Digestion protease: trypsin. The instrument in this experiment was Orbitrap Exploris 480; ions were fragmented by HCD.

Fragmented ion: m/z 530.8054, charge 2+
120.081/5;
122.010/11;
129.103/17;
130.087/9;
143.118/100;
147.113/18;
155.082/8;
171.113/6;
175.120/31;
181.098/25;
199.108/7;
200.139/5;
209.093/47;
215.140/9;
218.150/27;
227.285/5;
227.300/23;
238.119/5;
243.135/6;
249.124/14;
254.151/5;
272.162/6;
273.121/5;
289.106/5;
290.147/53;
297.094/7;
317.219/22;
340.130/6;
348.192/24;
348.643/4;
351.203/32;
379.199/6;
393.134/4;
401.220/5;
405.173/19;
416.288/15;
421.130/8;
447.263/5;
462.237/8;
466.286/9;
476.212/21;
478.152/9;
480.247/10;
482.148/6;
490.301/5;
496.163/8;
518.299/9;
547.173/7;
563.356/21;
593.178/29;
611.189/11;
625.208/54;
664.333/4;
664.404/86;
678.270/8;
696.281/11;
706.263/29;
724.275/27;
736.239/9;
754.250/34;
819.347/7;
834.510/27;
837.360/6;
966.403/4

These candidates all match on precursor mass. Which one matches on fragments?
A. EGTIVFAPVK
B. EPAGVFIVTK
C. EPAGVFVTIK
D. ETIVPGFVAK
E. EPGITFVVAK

E. b and y ions with a match: 2 for A, 3 for B, 3 for C, 4 for D and 8 for E.

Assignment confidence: 99%
Ion assignments: 120.081 (F immonium), 129.103 (y(1)-H2O), 130.087 (y(1)-NH3), 147.113 (y(1)), 199.108 (a(2)), 200.139 (y(2)-H2O), 209.093 (b(2)-H2O), 218.150 (y(2)), 254.151 (GIT-H2O internal), 272.162 (GIT internal), 317.219 (y(3)), 348.192 (TFV internal), 379.199 (b(4)-H2O), 416.288 (y(4)), 447.263 (TFVV internal), 466.286 (y(9) 2+), 480.247 (b(5)-H2O), 563.356 (y(5)), 664.404 (y(6)), 834.510 (y(8))